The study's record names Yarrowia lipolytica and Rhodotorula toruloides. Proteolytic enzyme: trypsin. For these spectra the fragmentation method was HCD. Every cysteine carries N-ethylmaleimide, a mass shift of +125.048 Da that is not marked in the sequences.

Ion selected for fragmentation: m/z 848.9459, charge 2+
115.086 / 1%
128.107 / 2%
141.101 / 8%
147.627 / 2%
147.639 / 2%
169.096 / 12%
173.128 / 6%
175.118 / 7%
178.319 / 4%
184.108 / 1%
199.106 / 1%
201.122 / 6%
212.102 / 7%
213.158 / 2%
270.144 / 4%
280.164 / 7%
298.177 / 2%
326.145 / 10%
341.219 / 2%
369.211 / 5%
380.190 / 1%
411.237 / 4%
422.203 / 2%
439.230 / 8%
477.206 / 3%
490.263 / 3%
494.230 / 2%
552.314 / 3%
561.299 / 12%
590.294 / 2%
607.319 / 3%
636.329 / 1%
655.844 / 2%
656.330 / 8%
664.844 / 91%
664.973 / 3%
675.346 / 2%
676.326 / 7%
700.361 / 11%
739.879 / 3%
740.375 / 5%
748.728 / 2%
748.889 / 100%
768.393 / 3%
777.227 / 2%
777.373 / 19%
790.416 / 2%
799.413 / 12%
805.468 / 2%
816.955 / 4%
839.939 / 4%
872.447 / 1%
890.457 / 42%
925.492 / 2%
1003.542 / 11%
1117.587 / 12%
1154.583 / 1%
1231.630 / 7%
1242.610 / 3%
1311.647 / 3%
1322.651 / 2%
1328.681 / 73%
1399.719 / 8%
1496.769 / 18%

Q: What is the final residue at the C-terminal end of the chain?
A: Arginine, written R.

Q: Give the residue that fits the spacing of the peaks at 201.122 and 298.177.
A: With a residue mass of 97.053, proline (P) matches the gap of 97.055.

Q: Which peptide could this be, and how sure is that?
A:
  VTPAPNNILTDASLDR - confident

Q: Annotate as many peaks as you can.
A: 141.101 -> int. PA-CO | 169.096 -> int. PA | 173.128 -> a2 | 175.118 -> y1 | 184.108 -> int. PN-CO | 199.106 -> int. TP | 201.122 -> b2 | 212.102 -> int. PN | 270.144 -> int. TPA | 280.164 -> b3-H2O | 298.177 -> b3 | 326.145 -> int. PNN | 341.219 -> a4 | 369.211 -> b4 | 380.190 -> int. PAPN | 439.230 -> int. PNNI | 490.263 -> y4 | 552.314 -> int. PNNIL | 561.299 -> y5 | 607.319 -> int. PAPNNI | 655.844 -> y12-H2O(2+) | 656.330 -> y12-NH3(2+) | 664.844 -> y12(2+) | 676.326 -> y6 | 700.361 -> y13(2+) | 739.879 -> y14-H2O(2+) | 740.375 -> y14-NH3(2+) | 748.889 -> y14(2+) | 777.373 -> y7 | 790.416 -> b8-NH3 | 799.413 -> y15(2+) | 839.939 -> parent-H2O(2+) | 872.447 -> y8-H2O | 890.457 -> y8 | 1003.542 -> y9 | 1117.587 -> y10 | 1231.630 -> y11 | 1311.647 -> y12-NH3 | 1328.681 -> y12 | 1399.719 -> y13 | 1496.769 -> y14

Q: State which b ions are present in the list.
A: b2, b3 and b4.

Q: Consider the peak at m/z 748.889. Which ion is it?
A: The annotation at m/z 748.889 is y14(2+), which stands for the last 14 residues (PAPNNILTDASLDR), charge 2+.

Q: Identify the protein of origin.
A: FGENESH: predicted gene_2.151 protein (FGENESH: predicted gene_2.151, A0A0K3CD60, Rhodotorula toruloides), residues 539 to 554 (not unique: other genes encoding it, 2).

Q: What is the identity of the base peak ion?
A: The peak at m/z 748.889 comes from y14(2+), that is, the last 14 residues (PAPNNILTDASLDR), charge 2+.